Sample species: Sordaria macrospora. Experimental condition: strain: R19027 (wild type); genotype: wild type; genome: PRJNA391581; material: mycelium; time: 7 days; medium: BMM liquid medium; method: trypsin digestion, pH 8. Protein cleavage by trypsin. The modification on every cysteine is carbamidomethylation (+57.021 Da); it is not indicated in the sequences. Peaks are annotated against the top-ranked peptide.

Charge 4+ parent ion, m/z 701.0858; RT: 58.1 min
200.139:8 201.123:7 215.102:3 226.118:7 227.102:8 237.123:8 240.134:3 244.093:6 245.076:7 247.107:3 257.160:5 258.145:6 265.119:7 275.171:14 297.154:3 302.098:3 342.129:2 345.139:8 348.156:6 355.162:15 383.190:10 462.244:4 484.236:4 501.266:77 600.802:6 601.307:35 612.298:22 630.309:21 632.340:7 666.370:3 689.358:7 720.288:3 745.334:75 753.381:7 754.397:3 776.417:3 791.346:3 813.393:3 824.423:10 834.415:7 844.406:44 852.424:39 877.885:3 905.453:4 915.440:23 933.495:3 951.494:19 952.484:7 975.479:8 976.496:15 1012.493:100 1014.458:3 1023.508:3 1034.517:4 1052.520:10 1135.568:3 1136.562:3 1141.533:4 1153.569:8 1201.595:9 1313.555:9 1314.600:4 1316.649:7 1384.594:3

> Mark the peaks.
200.139 b2 | 201.123 int(VT) | 215.102 int(VD) | 227.102 int(EP) | 237.123 int(TY-28) | 244.093 int(AGD) | 245.076 int(DE) | 247.107 int(TY-18) | 257.160 y2-18 | 258.145 y2-17 | 265.119 int(TY) | 275.171 y2 | 302.098 int(GDE) | 342.129 int(DEP) | 345.139 int(TAGD) | 355.162 int(PEQ) | 383.190 int(PAVD) | 484.236 y4-17 | 501.266 y4 | 612.298 y5-18 | 630.309 y5 | 632.340 b6 | 689.358 b7 | 745.334 y6 | 824.423 a8 | 834.415 b8-18 | 844.406 y7 | 852.424 b8 | 915.440 y8 | 951.494 b9 | 1012.493 y9 | 1135.568 b11-18 | 1136.562 b11-17 | 1141.533 y10 | 1316.649 b12

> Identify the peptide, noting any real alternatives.
AKFDGLGYVTTYTAGDEPAVDEPEQK
Certainty: 99%